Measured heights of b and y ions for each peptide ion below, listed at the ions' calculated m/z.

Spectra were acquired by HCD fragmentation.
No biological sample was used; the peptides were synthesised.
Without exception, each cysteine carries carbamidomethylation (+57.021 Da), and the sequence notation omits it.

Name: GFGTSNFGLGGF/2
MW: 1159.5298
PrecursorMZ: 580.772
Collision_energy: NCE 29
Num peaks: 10
166.09 19 y1
205.10 25 b2
262.12 13 b3
363.17 5 b4
798.38 2 y8
881.42 2 b9
899.43 14 y9
938.44 9 b10
956.45 100 y10
995.46 16 b11

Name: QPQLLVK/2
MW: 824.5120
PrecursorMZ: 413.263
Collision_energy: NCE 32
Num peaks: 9
147.11 100 y1
226.12 6 b2
246.18 61 y2
349.23 8 y6 2+
359.27 32 y3
472.35 27 y4
600.41 14 y5
679.41 2 b6
697.46 3 y6

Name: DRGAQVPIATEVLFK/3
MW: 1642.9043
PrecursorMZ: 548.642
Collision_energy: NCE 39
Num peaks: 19
147.11 14 y1
264.63 6 b5 2+
272.14 4 b2
294.18 22 y2
314.16 3 b6 2+
329.16 3 b3
362.69 3 b7 2+
400.19 21 b4
407.27 14 y3
506.33 9 y4
509.30 2 y9 2+
528.25 100 b5
627.32 62 b6
635.38 5 y5
736.42 9 y6
807.46 25 y7
837.46 3 b8
920.55 6 y8
1017.60 7 y9

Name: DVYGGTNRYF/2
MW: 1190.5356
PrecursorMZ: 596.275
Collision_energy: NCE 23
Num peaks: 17
166.09 7 y1
215.10 32 b2
329.15 5 y2
378.17 11 b3
432.20 3 b8 2+
435.19 4 b4
485.25 3 y3
489.23 100 y8 2+
492.21 2 b5
513.74 2 b9 2+
599.29 7 y4
700.34 7 y5
757.36 23 y6
814.38 72 y7
863.40 7 b8
977.45 58 y8
1026.46 7 b9

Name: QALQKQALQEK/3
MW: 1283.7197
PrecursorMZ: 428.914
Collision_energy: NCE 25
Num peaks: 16
147.11 25 y1
200.10 12 b2
276.16 19 y2
313.19 19 b3
358.70 6 y6 2+
404.21 38 y3
422.75 62 y7 2+
486.78 31 y8 2+
517.30 69 y4
543.32 56 y9 2+
569.34 31 b5
569.81 6 b10 2+
578.84 31 y10 2+
588.34 100 y5
716.39 31 y6
844.49 12 y7

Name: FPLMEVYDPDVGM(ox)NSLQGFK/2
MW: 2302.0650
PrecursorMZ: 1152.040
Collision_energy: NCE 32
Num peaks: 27
147.11 9 y1
245.13 64 b2
294.18 7 y2
351.20 26 y3
358.21 50 b3
479.26 20 y4
489.25 27 b4
592.35 14 y5
618.30 56 b5
654.82 3 y12 2+
679.38 15 y6
717.36 43 b6
793.42 14 y7
880.43 8 b7
940.46 4 y8
995.45 39 b8
997.48 31 y9
1078.51 2 y19 2+
1096.55 23 y10
1207.53 6 b10
1211.57 6 y11
1306.60 3 b11
1308.63 100 y12
1423.65 22 y13
1586.72 23 y14
1685.78 7 y15
1814.83 4 y16

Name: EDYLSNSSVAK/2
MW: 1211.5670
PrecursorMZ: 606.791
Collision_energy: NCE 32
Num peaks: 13
147.11 6 y1
218.15 13 y2
245.08 33 b2
317.22 5 y3
403.22 2 y8 2+
404.25 6 y4
408.14 15 b3
491.28 11 y5
605.33 19 y6
692.36 100 y7
805.44 31 y8
968.50 12 y9
1083.53 2 y10

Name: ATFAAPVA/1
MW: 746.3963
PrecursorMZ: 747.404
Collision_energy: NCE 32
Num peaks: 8
173.09 4 b2
189.12 8 y2
286.18 100 y3
320.16 32 b3
357.21 16 y4
391.20 42 b4
462.23 11 b5
559.29 2 b6

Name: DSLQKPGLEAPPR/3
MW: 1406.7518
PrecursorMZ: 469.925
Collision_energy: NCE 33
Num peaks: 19
175.12 23 y1
185.12 15 y3 2+
203.07 22 b2
220.63 2 y4 2+
272.17 13 y2
316.15 4 b3
369.22 48 y3
418.73 25 y8 2+
440.26 47 y4
482.78 37 y9 2+
546.81 6 y10 2+
569.30 28 y5
603.35 7 y11 2+
682.39 3 y6
726.38 3 b7
739.41 11 y7
836.46 100 y8
839.46 4 b8
964.56 5 y9